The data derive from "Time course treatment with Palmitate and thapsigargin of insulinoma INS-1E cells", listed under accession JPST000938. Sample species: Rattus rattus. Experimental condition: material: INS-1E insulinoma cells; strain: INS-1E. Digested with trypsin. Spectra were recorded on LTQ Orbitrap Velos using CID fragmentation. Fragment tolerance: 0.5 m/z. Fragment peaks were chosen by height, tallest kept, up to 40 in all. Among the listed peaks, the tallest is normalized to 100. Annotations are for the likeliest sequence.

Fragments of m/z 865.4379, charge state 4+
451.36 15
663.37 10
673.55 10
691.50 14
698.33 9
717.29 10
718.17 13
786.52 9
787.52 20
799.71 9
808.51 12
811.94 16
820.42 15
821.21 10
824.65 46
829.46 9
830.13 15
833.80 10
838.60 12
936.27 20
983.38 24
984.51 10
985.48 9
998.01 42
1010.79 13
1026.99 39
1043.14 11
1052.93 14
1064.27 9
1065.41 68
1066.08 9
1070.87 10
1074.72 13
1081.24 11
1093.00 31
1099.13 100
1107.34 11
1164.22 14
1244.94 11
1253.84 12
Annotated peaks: 673.55 b4-H2O; 691.50 b4; 717.29 y6-H2O; 936.27 b12++; 983.38 y8; 984.51 y8 13C; 998.01 b21+++; 1010.79 b7; 1026.99 b22+++; 1253.84 y19++
What it could be:
1. [iTRAQ8plex]-VSSLYVGSDLLK[iTRAQ8plex]FEETVTM[Oxidation]HESDTF [70%]
2. [iTRAQ8plex]-VSSLYVGSDLLK[iTRAQ8plex]FEETVTMH[Oxidation]ESDTF [5%]
3. other [25%]
Neutral mass: 3457.722 Da